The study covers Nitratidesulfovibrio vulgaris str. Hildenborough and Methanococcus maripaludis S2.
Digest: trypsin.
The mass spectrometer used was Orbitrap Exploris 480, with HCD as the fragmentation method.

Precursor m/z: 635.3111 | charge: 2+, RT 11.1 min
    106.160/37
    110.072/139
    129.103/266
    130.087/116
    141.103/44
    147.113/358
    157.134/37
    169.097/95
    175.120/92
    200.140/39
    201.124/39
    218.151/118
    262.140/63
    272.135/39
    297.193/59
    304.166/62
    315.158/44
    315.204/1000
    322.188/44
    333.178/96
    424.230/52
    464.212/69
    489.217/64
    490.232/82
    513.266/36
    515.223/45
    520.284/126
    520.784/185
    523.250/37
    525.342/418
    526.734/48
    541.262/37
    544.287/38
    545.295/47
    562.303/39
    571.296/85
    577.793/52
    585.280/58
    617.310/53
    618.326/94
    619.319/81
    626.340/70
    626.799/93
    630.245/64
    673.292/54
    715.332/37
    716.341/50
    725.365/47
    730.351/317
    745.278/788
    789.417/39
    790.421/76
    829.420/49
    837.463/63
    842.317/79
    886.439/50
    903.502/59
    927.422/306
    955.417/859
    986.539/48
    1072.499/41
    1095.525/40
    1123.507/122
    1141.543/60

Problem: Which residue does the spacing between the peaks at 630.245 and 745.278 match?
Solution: The spacing of 115.033 matches aspartate (D), whose residue mass is 115.027.

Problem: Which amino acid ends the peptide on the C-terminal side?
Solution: Lysine (K).

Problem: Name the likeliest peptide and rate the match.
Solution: DDNERDPLPAK
ID confidence: high

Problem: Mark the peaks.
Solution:
315.204: y3
955.417: b8
745.278: b6
525.342: y5
147.113: y1
927.422: a8
129.103: y1-18
520.284: y9^2
1123.507: b10
218.151: y2
130.087: y1-17
169.097: internal PA
626.799: prec-17^2
630.245: b5
297.193: y3-18
577.793: y10^2
526.734: b9^2
515.223: internal DNER
141.103: internal PA-28
272.135: internal RD
201.124: y2-17
200.140: y2-18